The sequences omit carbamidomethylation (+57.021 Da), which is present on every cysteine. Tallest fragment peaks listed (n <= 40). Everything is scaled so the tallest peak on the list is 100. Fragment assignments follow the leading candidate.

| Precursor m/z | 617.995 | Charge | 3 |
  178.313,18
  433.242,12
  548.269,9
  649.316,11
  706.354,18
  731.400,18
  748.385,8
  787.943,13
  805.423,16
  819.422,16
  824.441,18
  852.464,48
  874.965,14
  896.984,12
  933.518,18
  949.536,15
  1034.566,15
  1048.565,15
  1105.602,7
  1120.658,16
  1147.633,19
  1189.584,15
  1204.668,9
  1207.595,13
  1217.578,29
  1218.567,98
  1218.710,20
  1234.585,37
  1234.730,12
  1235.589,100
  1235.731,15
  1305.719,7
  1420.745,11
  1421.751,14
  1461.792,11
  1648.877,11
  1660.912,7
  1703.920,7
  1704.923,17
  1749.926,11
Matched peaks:
949.536,y8
706.354,z6
805.423,z7 +V
933.518,z8 +K
1034.566,z9 +T
1105.602,z10 +A
1204.668,z11 +V
1305.719,z12 +T
1420.745,z13 +D
824.441,z15 2+ +QV
874.965,z16 2+ +T
433.242,c4
548.269,c5 +D
649.316,c6 +T
748.385,c7 +V
819.422,c8 +A
1048.565,c10 +TK
1147.633,c11 +V
1461.792,c14 +KDA
731.400,c14 2+
787.943,c15 2+ +L
1703.920,c16 +E
852.464,c16 2+
1421.751,z13+H
1648.877,z15+H
1749.926,z16+H
Sequence: STQVDTVATKVKDALEF (99%)
Modifications: none
Elemental formula: C81H134N20O29
Calculated monoisotopic mass: 1850.9626 Da
Share of listed intensity explained: 48%
Organism: Homo sapiens
Measured neutral mass: 1850.963 Da
Residues the ladder does not order: Q3-V4, K12-A14

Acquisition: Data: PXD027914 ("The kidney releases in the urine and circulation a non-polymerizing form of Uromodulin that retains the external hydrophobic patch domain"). The sample was taken from Homo sapiens. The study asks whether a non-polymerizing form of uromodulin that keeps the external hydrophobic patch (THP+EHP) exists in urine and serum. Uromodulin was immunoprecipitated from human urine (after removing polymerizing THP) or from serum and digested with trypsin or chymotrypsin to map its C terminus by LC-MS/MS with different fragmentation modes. Enzyme used for proteolysis: chymotrypsin. MS2 fragmentation method: EThcD.